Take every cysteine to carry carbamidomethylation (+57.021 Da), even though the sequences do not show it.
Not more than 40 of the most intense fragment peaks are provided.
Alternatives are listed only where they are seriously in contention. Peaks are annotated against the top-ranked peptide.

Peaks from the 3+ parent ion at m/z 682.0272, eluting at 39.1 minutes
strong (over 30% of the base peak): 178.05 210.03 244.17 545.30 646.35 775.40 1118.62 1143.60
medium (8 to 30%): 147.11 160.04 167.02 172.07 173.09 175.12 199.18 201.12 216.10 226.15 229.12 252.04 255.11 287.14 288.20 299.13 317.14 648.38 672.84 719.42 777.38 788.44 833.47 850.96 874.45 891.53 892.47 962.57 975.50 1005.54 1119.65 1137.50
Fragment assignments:
175.12 → y1
288.20 → y2
545.30 → y5
646.35 → y6
775.40 → y7
1143.60 → y11
850.96 → y16^2+
172.07 → b2
255.11 → b3-H2O
299.13 → internal TNT-H2O
317.14 → internal TNT
Sequence: GNTATNTLKPATVETGAEIR
Reliability: 90%
Runners-up: n/a
Modifications: none
Monoisotopic mass: 2043.0596 Da
Precursor mass error: +0.1 ppm
Explained intensity: 35%
Backbone bonds with an ion: 8 of 19
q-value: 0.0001
Measured neutral mass: 2043.060 Da
Likely interfering peptide: TANLAGAHGVIIPK (2+, m/z 681.40): y1 147.11, b2 173.09, y2 244.17, b3 287.14, y9 891.53, b10 892.47, y10 962.57, b12 1118.62

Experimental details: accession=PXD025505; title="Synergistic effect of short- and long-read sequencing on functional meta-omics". Conditions of this sample: organism: human gut metagenome; material: feces; clinical group: healthy; extract: protein fraction from sequential DNA/RNA/protein extraction, in-gel tryptic digest. Enzyme: trypsin. Analysis was carried out on Q Exactive HF.